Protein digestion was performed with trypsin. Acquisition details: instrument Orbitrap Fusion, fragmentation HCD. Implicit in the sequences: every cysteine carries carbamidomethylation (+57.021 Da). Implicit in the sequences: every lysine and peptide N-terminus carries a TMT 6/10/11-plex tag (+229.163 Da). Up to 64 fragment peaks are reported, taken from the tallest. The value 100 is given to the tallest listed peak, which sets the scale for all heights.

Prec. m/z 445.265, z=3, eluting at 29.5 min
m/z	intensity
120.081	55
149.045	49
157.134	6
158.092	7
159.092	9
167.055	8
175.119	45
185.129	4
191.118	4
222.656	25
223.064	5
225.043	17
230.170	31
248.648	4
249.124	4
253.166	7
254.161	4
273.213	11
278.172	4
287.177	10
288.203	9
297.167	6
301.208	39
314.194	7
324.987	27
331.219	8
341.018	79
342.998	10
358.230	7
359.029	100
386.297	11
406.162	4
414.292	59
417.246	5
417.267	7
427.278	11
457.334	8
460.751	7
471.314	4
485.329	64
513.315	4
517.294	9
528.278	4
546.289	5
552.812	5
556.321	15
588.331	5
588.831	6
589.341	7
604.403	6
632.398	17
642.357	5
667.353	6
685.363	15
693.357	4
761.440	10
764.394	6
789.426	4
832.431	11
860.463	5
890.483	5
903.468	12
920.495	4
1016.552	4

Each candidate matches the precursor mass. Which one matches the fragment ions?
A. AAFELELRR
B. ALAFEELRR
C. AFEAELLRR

B, namely ALAFEELRR. Matching the b and y ions to the spectrum gives 8 for A, 13 for B and 6 for C.

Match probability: 0.99
Assigned peaks:
120.081 → immonium F
157.134 → int(LA-CO)
158.092 → y1-NH3
175.119 → y1
185.129 → int(LA)
222.656 → y3++
230.170 → tag ion
273.213 → a1
278.172 → y4-H2O++
287.177 → y4++
301.208 → b1
314.194 → y2-NH3
331.219 → y2
386.297 → a2
406.162 → int(FEE)
414.292 → b2
427.278 → y3-NH3
457.334 → a3
460.751 → y7++
485.329 → b3
517.294 → y8++
528.278 → int(EELR)
556.321 → y4-NH3
604.403 → a4
632.398 → b4
685.363 → y5-NH3
761.440 → b5
832.431 → y6-NH3
890.483 → b6
903.468 → y7-NH3
920.495 → y7
1016.552 → y8-NH3